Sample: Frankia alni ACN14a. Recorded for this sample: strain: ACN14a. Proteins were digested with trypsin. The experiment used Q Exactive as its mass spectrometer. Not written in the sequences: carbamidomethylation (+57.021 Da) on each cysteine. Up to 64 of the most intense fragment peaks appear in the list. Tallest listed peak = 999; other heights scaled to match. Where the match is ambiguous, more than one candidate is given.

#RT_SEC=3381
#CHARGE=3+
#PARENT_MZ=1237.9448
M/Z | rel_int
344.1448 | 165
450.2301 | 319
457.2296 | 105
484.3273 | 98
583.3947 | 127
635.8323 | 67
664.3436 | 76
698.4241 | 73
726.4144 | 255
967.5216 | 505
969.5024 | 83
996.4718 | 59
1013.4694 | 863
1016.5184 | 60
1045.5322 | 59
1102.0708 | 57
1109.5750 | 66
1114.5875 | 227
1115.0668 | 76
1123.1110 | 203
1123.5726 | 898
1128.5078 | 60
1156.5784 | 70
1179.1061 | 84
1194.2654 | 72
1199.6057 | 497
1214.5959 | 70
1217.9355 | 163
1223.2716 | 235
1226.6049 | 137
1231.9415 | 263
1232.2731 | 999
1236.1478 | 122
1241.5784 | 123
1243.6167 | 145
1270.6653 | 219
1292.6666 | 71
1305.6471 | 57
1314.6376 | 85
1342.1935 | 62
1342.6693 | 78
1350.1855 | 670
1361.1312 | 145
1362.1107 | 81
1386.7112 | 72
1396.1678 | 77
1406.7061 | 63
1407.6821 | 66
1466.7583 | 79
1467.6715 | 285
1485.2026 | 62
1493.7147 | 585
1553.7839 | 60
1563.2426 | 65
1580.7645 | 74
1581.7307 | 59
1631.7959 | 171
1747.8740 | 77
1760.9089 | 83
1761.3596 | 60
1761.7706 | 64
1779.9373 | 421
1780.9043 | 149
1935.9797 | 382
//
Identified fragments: 450.2301 y4, 1013.4694 y8, 1128.5078 y9, 1241.5784 y10, 1467.6715 y12, 1493.7147 y26 2+, 1123.5726 y29 3+, 1199.6057 y31 3+, 344.1448 b3, 457.2296 b4, 726.4144 b6, 1016.5184 b18 2+, 1292.6666 b23 2+, 1350.1855 b24 2+, 1631.7959 b28 2+, 1485.2026 y26-NH3 2+, 1563.2426 y27-NH3 2+, 698.4241 a6, 1231.9415 precursor-H2O 3+, 1232.2731 precursor-NH3 3+
Best hit: DLDLLRPVYAQTAAYGHFGRPELDFTWESTSR
Reliability: 90%
PTMs: none | Intensity explained: 55% | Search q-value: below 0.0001 | From protein: S-adenosylmethionine synthase (metK, Q0RF87) | Species: Frankia alni | Measured neutral mass: 3710.813 Da | Residues whose order the peaks leave open: L2-D3, L5-R6, P7-F18, G19-R20, P21-E22, F25-E28, S29-R32